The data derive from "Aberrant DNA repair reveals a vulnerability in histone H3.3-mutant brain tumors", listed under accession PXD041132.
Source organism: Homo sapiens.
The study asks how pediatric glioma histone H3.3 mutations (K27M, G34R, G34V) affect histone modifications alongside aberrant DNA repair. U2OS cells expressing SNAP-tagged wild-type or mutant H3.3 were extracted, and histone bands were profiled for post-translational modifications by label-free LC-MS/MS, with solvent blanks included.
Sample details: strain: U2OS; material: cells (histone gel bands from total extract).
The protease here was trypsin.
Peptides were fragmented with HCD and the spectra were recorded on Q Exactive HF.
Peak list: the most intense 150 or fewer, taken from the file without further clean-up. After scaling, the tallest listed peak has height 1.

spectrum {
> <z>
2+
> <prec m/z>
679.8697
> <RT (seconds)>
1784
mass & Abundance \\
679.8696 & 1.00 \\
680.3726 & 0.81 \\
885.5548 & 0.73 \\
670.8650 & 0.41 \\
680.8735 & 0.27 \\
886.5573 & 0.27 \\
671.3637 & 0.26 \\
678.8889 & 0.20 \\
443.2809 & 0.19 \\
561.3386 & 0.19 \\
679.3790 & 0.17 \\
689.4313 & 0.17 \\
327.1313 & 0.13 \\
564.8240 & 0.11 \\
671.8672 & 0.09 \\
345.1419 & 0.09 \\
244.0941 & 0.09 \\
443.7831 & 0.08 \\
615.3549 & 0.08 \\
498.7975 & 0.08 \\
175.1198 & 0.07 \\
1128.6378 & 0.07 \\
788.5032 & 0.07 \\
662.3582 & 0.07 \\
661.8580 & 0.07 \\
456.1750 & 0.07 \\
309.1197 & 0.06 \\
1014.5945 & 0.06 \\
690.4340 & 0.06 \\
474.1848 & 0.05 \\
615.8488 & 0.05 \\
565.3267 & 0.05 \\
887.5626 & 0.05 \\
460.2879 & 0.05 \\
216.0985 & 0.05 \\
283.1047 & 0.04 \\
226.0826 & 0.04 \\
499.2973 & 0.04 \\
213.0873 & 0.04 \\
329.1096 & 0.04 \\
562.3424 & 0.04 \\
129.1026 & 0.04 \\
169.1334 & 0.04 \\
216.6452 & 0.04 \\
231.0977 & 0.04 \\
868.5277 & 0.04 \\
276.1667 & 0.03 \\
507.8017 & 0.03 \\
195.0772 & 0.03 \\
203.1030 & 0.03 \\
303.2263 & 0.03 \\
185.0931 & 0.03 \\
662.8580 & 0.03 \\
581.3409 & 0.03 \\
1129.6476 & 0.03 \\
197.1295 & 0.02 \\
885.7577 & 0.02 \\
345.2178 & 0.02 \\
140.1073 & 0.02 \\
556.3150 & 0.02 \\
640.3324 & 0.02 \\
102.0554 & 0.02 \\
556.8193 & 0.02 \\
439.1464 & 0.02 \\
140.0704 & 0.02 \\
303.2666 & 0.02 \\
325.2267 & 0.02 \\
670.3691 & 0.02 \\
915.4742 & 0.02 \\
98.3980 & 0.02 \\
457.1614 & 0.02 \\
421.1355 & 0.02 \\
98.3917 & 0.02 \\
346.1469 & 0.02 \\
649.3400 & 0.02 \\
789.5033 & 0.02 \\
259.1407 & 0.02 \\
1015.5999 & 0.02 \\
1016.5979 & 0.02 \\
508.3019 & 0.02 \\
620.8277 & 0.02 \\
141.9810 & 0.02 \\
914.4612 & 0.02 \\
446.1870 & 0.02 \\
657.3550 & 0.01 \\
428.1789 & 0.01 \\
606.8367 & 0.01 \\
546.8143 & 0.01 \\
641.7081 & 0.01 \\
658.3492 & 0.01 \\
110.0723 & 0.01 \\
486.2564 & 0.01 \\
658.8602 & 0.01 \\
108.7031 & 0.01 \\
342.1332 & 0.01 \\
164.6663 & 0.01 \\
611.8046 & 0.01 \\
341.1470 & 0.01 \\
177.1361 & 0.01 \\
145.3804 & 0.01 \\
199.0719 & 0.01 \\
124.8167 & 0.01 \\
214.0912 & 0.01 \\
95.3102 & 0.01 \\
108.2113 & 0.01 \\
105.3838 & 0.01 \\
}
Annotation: [(175.1198, "y_1 +R"), (276.1667, "y_2 +T"), (460.2879, "y_3 +K(+56.03)"), (561.3386, "y_4 +T"), (689.4313, "y_5 +K"), (345.2178, "y_5++"), (788.5032, "y_6 +V"), (885.5548, "y_7 +P"), (443.2809, "y_7++"), (1014.5945, "y_8 +E"), (507.8017, "y_8++"), (1128.6378, "y_9 +N"), (564.8240, "y_9++"), (615.3549, "y_10++ +T"), (231.0977, "b_2 +ET"), (345.1419, "b_3 +N"), (474.1848, "b_4 +E"), (259.1407, "y_2-NH3"), (868.5277, "y_7-NH3"), (498.7975, "y_8-H2O++"), (556.3150, "y_9-NH3++"), (606.8367, "y_10-NH3++"), (213.0873, "b_2-H2O"), (327.1313, "b_3-H2O"), (456.1750, "b_4-H2O"), (457.1614, "b_4-NH3"), (102.0554, "a_1"), (203.1030, "a_2"), (446.1870, "a_4"), (670.8650, "precursor-H2O++"), (679.8696, "precursor++"), (169.1334, "int PV-CO"), (197.1295, "int PV"), (216.0985, "int TN"), (226.0826, "int NE-H2O"), (244.0941, "int NE"), (325.2267, "int PVK"), (341.1470, "int NEP"), (214.0912, "b_2-H2O iso1"), (346.1469, "b_3 iso1"), (443.7831, "y_7++ iso1"), (499.2973, "y_8-H2O++ iso1"), (508.3019, "y_8++ iso1"), (556.8193, "y_9-NH3++ iso1"), (562.3424, "y_4 iso1"), (565.3267, "y_9++ iso1"), (671.3637, "precursor-H2O++ iso1"), (671.8672, "precursor-H2O++ iso2"), (680.3726, "precursor++ iso1"), (680.8735, "precursor++ iso2"), (690.4340, "y_5 iso1"), (789.5033, "y_6 iso1"), (886.5573, "y_7 iso1"), (887.5626, "y_7 iso2"), (1015.5999, "y_8 iso1"), (1016.5979, "y_8 iso2"), (1129.6476, "y_9 iso1")]
Interpretation: ETNEPVKTK(+56.03)TR
Confidence: probable
Runners-up: none
PTMs: propionylation on K9
Calculated monoisotopic mass: 1357.7201 Da
Error: +3.5 ppm
Backbone bonds with an ion: 10 of 10
Measured neutral mass: 1357.725 Da
Residues the ladder does not order: none